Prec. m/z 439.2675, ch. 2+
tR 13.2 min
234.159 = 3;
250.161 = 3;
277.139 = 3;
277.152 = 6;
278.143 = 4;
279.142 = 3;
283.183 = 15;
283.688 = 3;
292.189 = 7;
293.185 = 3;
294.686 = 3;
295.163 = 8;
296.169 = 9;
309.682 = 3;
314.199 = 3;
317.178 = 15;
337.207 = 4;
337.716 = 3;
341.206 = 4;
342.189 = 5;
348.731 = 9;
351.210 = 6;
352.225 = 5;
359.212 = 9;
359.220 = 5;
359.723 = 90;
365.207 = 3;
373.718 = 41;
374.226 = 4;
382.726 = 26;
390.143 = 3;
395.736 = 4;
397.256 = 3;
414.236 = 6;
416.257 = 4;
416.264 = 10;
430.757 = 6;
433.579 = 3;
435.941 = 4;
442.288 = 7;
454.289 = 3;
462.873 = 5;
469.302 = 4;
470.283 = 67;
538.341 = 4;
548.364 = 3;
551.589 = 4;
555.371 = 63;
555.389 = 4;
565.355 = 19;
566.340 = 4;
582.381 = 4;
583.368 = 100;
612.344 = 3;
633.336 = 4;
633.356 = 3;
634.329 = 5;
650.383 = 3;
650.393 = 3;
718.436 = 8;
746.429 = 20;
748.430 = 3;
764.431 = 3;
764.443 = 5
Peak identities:
277.15  y2-H2O
283.18  b6-H2O++
292.19  b6++
295.16  y2
342.19  b4
365.21  b7-NH3++
373.72  b7++
430.76  precursor-NH3++
442.29  a5
470.28  b5
555.37  a6
565.36  b6-H2O
566.34  b6-NH3
583.37  b6
633.36  y6-NH3
650.38  y6
718.44  a7
746.43  b7
Candidate sequences:
1. ARGGKLYL, 99%
PTMs: none; Molecular formula: C40H68N12O10; Calculated mass: 876.5181 Da; Precursor mass error: +2.6 ppm; Intensity explained: 55%; Bonds covered: 5 of 7; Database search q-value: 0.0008; Protein: Peroxisomal coenzyme A diphosphatase NUDT7 (Nudt7, Q99P30)

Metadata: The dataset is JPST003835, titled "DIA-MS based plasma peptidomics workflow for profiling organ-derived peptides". The biological source of the sample is Mus musculus. Sample details: material: liver; extract: endogenous peptide extract. There was no protease digestion in this experiment. Mass spectrometer: timsTOF HT.